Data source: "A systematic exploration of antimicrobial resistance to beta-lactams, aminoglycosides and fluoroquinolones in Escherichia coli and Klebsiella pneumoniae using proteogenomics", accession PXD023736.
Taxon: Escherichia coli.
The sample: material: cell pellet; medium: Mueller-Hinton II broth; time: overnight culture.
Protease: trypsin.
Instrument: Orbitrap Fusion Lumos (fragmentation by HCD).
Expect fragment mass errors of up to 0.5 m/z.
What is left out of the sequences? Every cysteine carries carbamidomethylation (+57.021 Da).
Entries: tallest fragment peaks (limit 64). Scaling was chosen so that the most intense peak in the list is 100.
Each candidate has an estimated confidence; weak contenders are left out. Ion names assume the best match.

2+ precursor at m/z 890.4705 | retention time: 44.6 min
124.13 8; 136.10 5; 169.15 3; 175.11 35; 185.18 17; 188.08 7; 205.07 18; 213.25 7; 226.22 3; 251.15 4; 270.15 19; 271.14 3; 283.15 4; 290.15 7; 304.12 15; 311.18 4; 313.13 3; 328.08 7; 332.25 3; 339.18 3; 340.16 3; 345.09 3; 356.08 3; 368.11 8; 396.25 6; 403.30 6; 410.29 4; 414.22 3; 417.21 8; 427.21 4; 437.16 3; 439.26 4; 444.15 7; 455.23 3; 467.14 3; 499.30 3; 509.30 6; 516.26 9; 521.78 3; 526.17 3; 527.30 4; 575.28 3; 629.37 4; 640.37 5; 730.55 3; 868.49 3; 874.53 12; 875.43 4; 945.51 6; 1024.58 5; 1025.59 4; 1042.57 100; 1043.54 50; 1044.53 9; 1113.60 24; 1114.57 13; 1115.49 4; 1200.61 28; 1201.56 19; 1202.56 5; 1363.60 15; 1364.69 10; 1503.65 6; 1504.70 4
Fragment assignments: 175.11 y1, 290.15 y2, 403.30 y3, 516.26 y4, 629.37 y5, 730.55 y6, 874.53 y8, 1042.57 y10, 521.78 y10^2+, 1113.60 y11, 1200.61 y12, 1363.60 y13, 213.25 b2, 270.15 b3, 417.21 b4, 499.30 y4-NH3, 1024.58 y10-H2O, 185.18 a2, 136.10 imm Y, 875.43 y8 isotope, 1043.54 y10 isotope, 1114.57 y11 isotope, 1201.56 y12 isotope, 1364.69 y13 isotope
Proposed sequence: IVGM(+15.99)YSAPAGSTILIDR
Confidence: almost certain, 99%
PTMs: oxidation on M4; Elemental formula: C78H130N20O25S; Theoretical neutral mass: 1778.9237 Da; Precursor error: +1.6 ppm; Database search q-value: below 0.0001; Protein match: Inducible lysine decarboxylase (cadA, P0A9H4); Position in protein: 226-242; Order not fixed by the main ion series: I1-V2, P8-A9, G10-S11